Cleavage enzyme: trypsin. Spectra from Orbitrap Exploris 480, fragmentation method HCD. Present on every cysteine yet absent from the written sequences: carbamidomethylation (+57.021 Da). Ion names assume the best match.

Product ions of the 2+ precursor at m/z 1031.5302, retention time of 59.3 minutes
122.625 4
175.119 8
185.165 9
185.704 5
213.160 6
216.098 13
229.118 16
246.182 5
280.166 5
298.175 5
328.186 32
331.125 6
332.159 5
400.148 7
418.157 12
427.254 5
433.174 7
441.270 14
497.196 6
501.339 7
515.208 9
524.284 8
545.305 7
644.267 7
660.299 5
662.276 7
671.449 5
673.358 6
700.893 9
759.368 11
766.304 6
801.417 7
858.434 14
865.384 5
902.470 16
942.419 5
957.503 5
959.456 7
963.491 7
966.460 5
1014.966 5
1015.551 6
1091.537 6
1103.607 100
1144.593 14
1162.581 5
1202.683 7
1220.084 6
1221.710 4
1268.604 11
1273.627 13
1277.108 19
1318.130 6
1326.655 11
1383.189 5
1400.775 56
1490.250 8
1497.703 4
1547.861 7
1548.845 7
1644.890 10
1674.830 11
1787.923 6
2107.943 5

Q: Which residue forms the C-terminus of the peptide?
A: Lysine (K).

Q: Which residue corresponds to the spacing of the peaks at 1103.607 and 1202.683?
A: Difference 99.076, in line with valine (V) (residue mass 99.068).

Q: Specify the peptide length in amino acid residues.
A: It contains 20 residues.

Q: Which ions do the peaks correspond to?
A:
* 1103.607 = y11
* 1400.775 = y14
* 216.098 = b2
* 418.157 = b4
* 1644.890 = y16
* 515.208 = b5
* 700.893 = y14 2+
* 1202.683 = y12
* 662.276 = b6
* 433.174 = internal-PGYD
* 400.148 = b4-H2O
* 959.456 = b9
* 1547.861 = y15
* 501.339 = y5
* 644.267 = b6-H2O
* 331.125 = b3
* 497.196 = b5-H2O
* 298.175 = internal-PTV
* 671.449 = y7
* 942.419 = b9-NH3
* 280.166 = internal-PTV-H2O
* 246.182 = y2
* 332.159 = internal-SPF

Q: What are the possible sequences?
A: NTDSPFPTVPGYDVAGVVVK
Conf.: 99%

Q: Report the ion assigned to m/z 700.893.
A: Peak m/z 700.893 -> y14 2+: the last 14 residues (PTVPGYDVAGVVVK), charge 2+.